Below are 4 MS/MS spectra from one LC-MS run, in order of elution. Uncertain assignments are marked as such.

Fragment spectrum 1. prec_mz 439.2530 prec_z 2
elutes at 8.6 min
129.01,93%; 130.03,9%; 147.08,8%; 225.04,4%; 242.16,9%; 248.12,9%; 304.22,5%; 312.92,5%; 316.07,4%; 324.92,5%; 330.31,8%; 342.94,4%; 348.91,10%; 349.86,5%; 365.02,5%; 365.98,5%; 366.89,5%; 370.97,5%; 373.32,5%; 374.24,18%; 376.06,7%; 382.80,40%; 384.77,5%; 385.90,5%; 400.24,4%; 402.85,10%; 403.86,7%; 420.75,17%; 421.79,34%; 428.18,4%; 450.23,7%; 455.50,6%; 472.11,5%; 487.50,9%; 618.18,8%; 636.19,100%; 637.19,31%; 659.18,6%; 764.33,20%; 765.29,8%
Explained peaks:
y1 +K	147.08
y2 +T	248.12
y3 +T	348.91
b4	400.24
y1-H2O	129.01
Call: KGLTETTK
Estimated probability: 60%
Close rivals: KLGTETTK (30%)

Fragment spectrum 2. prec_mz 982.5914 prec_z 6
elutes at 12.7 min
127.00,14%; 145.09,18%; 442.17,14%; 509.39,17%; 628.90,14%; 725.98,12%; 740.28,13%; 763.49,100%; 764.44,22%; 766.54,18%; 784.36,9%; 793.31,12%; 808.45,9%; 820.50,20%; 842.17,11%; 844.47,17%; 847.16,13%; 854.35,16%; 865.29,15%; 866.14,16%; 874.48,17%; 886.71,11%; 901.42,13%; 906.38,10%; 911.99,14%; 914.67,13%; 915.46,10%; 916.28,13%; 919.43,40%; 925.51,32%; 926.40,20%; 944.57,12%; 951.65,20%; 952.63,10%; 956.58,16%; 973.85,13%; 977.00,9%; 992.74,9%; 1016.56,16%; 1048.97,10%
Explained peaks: nothing assigned
Call: no confident match

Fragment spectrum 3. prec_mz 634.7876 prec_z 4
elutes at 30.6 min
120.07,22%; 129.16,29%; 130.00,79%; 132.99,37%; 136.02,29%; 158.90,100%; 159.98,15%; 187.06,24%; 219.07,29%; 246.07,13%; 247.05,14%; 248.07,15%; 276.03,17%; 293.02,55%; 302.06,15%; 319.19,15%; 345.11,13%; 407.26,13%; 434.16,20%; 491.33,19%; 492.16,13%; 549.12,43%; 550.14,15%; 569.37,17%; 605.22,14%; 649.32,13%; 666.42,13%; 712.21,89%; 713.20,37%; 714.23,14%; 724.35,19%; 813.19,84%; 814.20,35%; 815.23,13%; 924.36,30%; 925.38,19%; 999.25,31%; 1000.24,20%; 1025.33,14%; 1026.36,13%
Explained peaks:
y2 +TK	248.07
y3 +A	319.19
y4 +D	434.16
y5 +D	549.12
y6 +Y	712.21
y7 +T	813.19
y7^2	407.26
y8 +W	999.25
b2 +VF	247.05
b10^2	569.37
y1-NH3	130.00
y3-NH3	302.06
b5-NH3	649.32
a2	219.07
Imm-F	120.07
Imm-Y	136.02
Imm-W	158.90
y5 13C	550.14
y6 13C	713.20
y7 13C	814.20
y8 13C	1000.24
Call: VFKQYANDNGVDGEWTYDDATK
Estimated probability: 90%

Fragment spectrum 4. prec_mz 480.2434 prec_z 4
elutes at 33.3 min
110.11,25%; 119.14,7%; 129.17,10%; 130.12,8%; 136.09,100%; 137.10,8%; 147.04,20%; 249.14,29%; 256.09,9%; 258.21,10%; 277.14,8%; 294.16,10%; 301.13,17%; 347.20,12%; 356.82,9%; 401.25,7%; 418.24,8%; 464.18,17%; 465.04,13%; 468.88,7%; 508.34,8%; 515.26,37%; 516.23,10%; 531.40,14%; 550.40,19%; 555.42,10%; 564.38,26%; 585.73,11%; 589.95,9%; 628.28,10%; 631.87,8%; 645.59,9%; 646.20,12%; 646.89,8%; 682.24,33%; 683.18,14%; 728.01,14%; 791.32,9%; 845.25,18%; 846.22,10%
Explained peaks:
y1 +K	147.04
y3 +SL	347.20
y4 +A	418.24
y5 +P	515.26
y5^2	258.21
y6 +L	628.28
y7 +Y	791.32
y9^2 +SH	508.34
y10^2 +Y	589.95
y12^2 +YL	728.01
y13^3 +H	531.40
b3 +YYH	464.18
b8^2	564.38
b10^3 +YL	468.88
y4-NH3	401.25
b8-H2O^2	555.42
b9^2 or y11^2	646.20
Imm-H	110.11
Imm-Y	136.09
y5 13C	516.23
Call: YYHYLYSHYLPASLK
Estimated probability: 99%

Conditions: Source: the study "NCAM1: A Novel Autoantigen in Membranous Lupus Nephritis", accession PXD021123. This one is from Homo sapiens. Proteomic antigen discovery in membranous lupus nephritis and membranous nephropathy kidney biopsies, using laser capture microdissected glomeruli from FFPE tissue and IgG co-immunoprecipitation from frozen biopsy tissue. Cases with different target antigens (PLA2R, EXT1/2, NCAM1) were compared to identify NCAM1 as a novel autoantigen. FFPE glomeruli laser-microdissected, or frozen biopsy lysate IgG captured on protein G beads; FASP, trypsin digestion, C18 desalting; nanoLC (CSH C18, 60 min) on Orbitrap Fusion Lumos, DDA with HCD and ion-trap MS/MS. The sample: material: frozen kidney biopsy tissue; extract: IgG co-immunoprecipitation (protein G beads). Proteolytic enzyme: trypsin. MS2 spectra: HCD, acquired on Orbitrap Fusion Lumos. Fragments were measured at unit resolution, so match them within 0.5 m/z.